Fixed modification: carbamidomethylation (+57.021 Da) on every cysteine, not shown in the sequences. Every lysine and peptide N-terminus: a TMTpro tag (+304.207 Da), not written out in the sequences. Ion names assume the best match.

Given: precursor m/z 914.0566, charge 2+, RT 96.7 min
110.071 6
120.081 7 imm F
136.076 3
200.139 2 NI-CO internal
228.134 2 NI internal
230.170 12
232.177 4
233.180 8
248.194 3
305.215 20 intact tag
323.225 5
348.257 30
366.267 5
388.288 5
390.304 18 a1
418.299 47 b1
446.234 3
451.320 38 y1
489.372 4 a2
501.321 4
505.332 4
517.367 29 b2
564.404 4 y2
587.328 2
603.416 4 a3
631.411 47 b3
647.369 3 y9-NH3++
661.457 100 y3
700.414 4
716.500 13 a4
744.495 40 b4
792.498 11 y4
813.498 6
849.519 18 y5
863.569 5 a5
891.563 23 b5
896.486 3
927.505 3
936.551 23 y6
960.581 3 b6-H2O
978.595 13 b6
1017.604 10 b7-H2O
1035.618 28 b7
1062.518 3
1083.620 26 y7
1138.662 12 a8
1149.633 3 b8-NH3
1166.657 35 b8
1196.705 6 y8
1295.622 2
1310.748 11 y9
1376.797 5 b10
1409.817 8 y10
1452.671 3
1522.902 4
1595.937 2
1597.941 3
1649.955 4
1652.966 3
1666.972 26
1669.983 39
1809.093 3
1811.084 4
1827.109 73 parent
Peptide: LVNIFSGMPLK
Confidence in the match: very strong, 99%
Share of listed intensity explained: 77%
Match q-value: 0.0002
Protein: Exostosin-like 2 (Extl2, F7F8T0)
Location: 300-310
Organism: Rattus norvegicus

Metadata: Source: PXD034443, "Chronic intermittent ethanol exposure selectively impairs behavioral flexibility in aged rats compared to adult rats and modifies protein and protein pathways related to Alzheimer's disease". Species: Rattus norvegicus. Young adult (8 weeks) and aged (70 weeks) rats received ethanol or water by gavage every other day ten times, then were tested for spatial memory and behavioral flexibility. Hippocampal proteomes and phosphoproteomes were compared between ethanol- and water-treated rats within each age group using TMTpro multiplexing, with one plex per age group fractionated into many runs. Conditions of this sample: material: hippocampus; time: aged (70 weeks old at start); tmt mix: ethanol gavage and water gavage rats; fraction: 8. Digestion: trypsin. Instrument | Q Exactive HF.